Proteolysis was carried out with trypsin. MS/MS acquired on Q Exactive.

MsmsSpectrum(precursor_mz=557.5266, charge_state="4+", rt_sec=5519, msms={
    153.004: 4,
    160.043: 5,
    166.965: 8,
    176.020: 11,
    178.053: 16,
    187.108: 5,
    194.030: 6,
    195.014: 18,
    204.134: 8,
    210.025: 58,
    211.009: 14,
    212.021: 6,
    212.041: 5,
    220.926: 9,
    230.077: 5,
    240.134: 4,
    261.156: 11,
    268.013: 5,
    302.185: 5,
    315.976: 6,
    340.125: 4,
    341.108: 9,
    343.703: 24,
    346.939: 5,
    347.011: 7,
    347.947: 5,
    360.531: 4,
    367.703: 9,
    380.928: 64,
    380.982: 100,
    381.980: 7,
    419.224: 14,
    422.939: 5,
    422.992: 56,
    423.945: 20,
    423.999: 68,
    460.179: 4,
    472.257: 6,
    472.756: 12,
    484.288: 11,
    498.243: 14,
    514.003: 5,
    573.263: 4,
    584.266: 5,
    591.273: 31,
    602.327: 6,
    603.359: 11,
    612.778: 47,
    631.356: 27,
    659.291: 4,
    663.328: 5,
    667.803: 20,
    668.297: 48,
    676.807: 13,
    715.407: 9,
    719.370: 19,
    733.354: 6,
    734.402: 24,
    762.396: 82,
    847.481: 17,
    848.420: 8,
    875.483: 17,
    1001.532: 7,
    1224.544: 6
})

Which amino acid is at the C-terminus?
K, lysine.

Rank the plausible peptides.
#1 VIRDFMIQGGDFEKGN(deam)GTGGK	very high, 98%

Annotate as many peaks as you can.
187.108 is y2-NH3; 204.134 is y2; 230.077 is internal-GGD; 261.156 is y3; 419.224 is y5; 484.288 is b4; 498.243 is y10^2; 573.263 is y7-H2O; 584.266 is y12^2; 591.273 is y7; 603.359 is a5; 612.778 is y13^2; 631.356 is b5; 667.803 is y14-H2O^2; 668.297 is y14-NH3^2; 676.807 is y14^2; 719.370 is y8; 733.354 is y15^2; 734.402 is a6; 762.396 is b6; 847.481 is a7; 875.483 is b7; 1224.544 is y13